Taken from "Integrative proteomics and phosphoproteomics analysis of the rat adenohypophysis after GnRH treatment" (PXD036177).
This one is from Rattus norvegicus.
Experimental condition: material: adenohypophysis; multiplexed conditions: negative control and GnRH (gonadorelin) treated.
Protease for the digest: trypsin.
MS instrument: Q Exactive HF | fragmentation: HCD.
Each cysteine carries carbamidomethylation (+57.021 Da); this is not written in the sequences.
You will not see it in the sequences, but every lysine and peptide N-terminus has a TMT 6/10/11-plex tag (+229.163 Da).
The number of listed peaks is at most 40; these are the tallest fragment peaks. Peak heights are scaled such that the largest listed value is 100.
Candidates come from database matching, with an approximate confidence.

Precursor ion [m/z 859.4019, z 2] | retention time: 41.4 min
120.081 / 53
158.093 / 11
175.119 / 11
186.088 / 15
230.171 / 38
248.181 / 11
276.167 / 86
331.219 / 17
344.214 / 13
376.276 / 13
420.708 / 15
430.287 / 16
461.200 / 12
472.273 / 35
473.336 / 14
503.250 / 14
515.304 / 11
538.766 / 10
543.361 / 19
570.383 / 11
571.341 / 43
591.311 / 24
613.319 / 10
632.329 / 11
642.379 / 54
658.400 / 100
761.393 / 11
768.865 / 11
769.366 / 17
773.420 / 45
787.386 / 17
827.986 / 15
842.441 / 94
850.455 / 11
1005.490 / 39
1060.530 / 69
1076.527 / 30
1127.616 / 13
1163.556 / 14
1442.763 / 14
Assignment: GYYSSAFASSTNAY
Estimated confidence: 0.85
Other candidates: another sequence or form 0.15
Modified residues: only the fixed ones; Chemical formula: C75[13C]4H109N16[15N]O26; Calculated mass: 1716.7834 Da; Mass error: +3.4 ppm; Share of listed intensity explained: 20%; Cleavages seen: 5 of 13; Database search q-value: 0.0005; Order taken from the database: G1-Y3, A6-F7, S10-Y14
Marked peaks: 120.081 is immonium F, 1005.490 is b7+, 230.171 is tag ion, 1076.527 is b8+, 769.366 is b5-H2O+, 787.386 is b5+, 1163.556 is b9+, 613.319 is b3+